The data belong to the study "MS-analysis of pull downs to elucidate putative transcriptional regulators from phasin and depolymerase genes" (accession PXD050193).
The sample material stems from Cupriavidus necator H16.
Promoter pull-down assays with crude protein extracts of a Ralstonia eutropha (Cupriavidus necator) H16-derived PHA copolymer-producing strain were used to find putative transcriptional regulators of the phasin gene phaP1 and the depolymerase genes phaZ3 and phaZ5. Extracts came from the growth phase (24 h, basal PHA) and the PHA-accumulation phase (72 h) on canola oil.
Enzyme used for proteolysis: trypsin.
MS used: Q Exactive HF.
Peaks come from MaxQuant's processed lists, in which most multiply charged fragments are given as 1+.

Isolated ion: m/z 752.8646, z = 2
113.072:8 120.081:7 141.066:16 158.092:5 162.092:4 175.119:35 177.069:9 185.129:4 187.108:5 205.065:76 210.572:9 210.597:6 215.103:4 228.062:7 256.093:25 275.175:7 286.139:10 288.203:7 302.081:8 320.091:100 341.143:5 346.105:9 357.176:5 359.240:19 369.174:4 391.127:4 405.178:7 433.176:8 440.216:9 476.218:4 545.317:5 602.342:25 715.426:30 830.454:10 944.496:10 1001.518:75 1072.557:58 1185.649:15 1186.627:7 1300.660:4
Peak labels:
mz,ion
175.119,y1
288.203,y2
359.240,y3
545.317,y4
602.342,y5
715.426,y6
830.454,y7
944.496,y8
1001.518,y9
1072.557,y10
1185.649,y11
1300.660,y12
205.065,b2
320.091,b3
433.176,b4
158.092,y1-NH3
141.066,b2-CH4SO
256.093,b3-CH4SO
302.081,b3-H2O
369.174,b4-CH4SO
440.216,b5-CH4SO
177.069,a2
405.178,a4
185.129,LA internal
286.139,GDL internal
357.176,GDLA internal
Peptide matches: {"M(ox)GDLAGNDIGWAIR": "99%"}
PTMs: oxidation on M1; Monoisotopic mass: 1503.7140 Da; Species: Cupriavidus necator; Neutral mass: 1503.715 Da; Residues whose order the peaks leave open: M1-G2